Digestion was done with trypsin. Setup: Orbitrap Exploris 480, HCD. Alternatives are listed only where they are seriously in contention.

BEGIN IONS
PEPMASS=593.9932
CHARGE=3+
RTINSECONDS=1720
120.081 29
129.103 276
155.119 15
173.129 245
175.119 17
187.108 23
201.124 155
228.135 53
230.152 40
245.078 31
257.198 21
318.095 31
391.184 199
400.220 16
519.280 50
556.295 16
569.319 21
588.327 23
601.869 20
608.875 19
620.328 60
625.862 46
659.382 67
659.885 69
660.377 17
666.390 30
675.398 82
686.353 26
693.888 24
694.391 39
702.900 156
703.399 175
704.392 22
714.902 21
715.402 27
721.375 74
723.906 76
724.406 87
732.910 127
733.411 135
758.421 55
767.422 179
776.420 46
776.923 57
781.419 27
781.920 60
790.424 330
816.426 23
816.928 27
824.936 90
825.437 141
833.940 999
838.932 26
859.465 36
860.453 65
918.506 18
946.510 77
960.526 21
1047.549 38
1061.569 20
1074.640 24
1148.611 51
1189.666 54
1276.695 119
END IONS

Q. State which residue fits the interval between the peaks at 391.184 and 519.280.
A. Taking the difference yields 128.096, in agreement with lysine (K), residue mass 128.095.

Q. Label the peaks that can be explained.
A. 833.940: y14^2+, 790.424: y13^2+, 173.129: a2, 391.184: y3, 201.124: b2, 825.437: y14-18^2+ iso1, 733.411: y12^2+ iso1, 732.910: y12^2+, 824.936: y14-18^2+, 724.406: y12-18^2+ iso1, 675.398: y11^2+, 946.510: b8, 723.906: y12-18^2+, 721.375: y6, 620.328: y5, 519.280: y4, 625.862: y10^2+, 230.152: int. TK, 318.095: int. SDD, 245.078: y2-18, 666.390: y11-18^2+, 120.081: Imm-F, 781.419: b7-18, 569.319: y9^2+, 257.198: int. KK, 918.506: a8, 556.295: y14^3+, 400.220: b7^2+

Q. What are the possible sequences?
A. ISDDVLRFLTTKKED
Estimated confidence: confident